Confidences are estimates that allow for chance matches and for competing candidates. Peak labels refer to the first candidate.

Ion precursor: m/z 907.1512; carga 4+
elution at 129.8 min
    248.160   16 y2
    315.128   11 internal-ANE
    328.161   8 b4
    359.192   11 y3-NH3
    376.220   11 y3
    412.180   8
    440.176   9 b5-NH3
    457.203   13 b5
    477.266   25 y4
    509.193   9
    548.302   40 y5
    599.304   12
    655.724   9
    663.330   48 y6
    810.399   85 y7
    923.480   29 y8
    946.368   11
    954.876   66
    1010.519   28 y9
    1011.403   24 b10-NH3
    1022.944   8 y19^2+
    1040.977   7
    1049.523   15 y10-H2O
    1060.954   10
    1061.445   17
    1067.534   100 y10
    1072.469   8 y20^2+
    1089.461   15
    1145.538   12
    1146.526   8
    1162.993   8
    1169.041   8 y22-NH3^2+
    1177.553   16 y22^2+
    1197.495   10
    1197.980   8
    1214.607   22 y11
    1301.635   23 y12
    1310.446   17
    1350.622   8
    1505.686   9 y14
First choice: AAANESYGYTEDPIVSSDIVGM[+15.9949]SFGSLFDATQTK plus a calcium ion in place of two protons (+37.947 Da), site not determined
Posterior probability: 0.90
Species: Streptococcus mutans

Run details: Organism: Streptococcus mutans serotype C. Conditions of this sample: material: cytoplasmic membrane; medium: Terleckyj defined medium; genotype: wild type. Protease used: trypsin. The instrument was Q Exactive HF.